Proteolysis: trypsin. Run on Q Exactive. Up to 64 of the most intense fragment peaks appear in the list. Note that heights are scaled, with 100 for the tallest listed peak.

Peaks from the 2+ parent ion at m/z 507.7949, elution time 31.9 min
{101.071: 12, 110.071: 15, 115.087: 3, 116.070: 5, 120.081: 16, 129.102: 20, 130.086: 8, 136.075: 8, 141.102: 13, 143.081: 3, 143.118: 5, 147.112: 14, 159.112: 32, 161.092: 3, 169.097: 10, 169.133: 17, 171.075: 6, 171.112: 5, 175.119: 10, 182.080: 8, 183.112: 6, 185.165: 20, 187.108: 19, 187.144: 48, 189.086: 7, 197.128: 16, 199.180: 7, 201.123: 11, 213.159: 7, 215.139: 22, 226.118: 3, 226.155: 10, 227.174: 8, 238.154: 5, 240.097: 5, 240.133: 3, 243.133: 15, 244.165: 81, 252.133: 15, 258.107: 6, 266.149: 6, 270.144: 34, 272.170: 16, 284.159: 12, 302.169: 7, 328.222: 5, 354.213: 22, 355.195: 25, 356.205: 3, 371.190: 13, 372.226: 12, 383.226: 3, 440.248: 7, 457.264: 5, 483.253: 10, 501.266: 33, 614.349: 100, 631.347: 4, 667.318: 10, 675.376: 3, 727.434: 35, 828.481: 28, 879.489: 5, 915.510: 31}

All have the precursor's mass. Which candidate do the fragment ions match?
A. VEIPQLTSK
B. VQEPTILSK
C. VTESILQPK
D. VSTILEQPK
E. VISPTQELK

D

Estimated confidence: 99%
Fragment assignments:
- imm Q, 101.071
- y1-H2O, 129.102
- y1-NH3, 130.086
- y1, 147.112
- a2, 159.112
- int ST-CO, 161.092
- b2-H2O, 169.097
- int ST-H2O, 171.075
- b2, 187.108
- int TI-CO, 187.144
- int ST, 189.086
- int TI-H2O, 197.128
- int IL-CO, 199.180
- int TI, 215.139
- int QP, 226.118
- y2-H2O, 226.155
- int IL, 227.174
- int EQ-H2O, 240.097
- int LE, 243.133
- y2, 244.165
- int EQ, 258.107
- b3-H2O, 270.144
- int STI-H2O, 284.159
- int STI, 302.169
- int TIL, 328.222
- y3-H2O, 354.213
- y3-NH3, 355.195
- int LEQ, 371.190
- y3, 372.226
- b4-H2O, 383.226
- int TILE, 457.264
- y4-H2O, 483.253
- y4, 501.266
- y5, 614.349
- y6, 727.434
- y7, 828.481
- y8, 915.510